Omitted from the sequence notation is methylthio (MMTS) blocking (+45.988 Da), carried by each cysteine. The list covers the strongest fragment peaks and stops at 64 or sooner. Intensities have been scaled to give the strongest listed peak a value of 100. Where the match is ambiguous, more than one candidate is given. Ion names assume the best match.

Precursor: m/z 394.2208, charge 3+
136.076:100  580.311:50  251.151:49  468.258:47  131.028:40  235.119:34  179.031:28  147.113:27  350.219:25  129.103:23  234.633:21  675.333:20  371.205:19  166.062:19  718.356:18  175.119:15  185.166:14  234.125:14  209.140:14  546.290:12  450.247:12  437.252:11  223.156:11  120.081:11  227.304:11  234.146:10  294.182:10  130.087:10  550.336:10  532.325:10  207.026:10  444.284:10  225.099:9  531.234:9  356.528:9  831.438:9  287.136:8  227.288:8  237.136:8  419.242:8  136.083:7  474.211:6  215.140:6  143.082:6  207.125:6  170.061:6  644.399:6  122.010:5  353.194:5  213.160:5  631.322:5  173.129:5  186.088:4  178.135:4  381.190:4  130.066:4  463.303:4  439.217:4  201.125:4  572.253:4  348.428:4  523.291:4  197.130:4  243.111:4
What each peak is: 136.076 -> Imm-Y; 251.151 -> b2; 468.258 -> y4; 235.119 -> internal PH; 147.113 -> y1; 350.219 -> b3; 129.103 -> y1-H2O; 234.633 -> y4^2; 371.205 -> y3; 718.356 -> y6; 185.166 -> internal VL-CO; 209.140 -> internal HV-CO; 450.247 -> y4-H2O; 437.252 -> internal HVLS; 223.156 -> a2; 234.146 -> y2; 130.087 -> y1-NH3; 550.336 -> b5; 532.325 -> b5-H2O; 225.099 -> internal HS; 356.528 -> y9^3; 831.438 -> y7; 237.136 -> internal HV; 207.125 -> internal PH-CO; 353.194 -> y3-H2O; 213.160 -> internal VL; 631.322 -> y5; 173.129 -> internal LS-CO; 463.303 -> b4; 201.125 -> internal LS
Proposed peptides:
1. LHVLSYPHSK (prob. 0.99)
Formula: C55H85N15O14 | Theoretical neutral mass: 1179.6400 Da | Precursor error: +0.4 ppm | Matched intensity: 60% | Backbone bonds with an ion: 9 of 9 | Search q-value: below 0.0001 | Measured neutral mass: 1179.641 Da | Residues the ladder does not order: none

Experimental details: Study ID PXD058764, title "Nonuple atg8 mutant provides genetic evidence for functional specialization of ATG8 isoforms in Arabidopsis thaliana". Derived from Arabidopsis thaliana. Sample conditions: strain: Col-0; material: seedlings, 7-day-old; extract: streptavidin pull-down of biotinylated proteins, on-bead trypsin digest. Protein digestion was performed with trypsin. The instrument was Orbitrap Exploris 480, and the fragmentation method was HCD.